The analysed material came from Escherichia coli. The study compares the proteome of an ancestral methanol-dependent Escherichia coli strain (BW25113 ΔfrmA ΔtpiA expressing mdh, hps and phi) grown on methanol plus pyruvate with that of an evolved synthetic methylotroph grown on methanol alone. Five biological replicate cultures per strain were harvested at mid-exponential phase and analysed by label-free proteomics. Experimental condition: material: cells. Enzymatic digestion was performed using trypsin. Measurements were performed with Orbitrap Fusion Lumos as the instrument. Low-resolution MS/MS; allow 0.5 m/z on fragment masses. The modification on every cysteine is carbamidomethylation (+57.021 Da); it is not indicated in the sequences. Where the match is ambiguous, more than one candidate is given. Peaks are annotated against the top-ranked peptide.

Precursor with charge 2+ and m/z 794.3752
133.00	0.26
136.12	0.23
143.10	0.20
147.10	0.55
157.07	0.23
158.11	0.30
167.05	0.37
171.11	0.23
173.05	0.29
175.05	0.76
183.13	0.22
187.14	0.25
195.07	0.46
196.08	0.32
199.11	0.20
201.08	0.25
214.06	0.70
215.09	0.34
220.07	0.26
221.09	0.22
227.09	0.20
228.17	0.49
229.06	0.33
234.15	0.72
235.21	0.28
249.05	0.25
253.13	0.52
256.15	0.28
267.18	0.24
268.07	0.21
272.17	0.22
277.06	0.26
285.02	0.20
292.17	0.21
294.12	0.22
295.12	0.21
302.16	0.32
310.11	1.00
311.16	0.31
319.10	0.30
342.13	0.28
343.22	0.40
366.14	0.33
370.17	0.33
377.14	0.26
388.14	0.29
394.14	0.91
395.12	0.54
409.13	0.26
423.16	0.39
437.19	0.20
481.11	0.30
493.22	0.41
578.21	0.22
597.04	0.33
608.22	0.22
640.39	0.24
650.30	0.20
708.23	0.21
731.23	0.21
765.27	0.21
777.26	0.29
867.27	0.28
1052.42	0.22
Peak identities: y(1) 147.10, b(2)-18 214.06, y(2) 234.15, b(4)-18 370.17, y(3)-17 or b(7)^2 377.14, b(4) 388.14, y(3) 394.14, y(4) 493.22, y(5) 608.22, b(6) 640.39, b(8) 867.27
Suggested sequence: (carb)-STVGHDLNLDVCSK (prob. 0.80); other (prob. 0.20)
Measured neutral mass: 1586.736 Da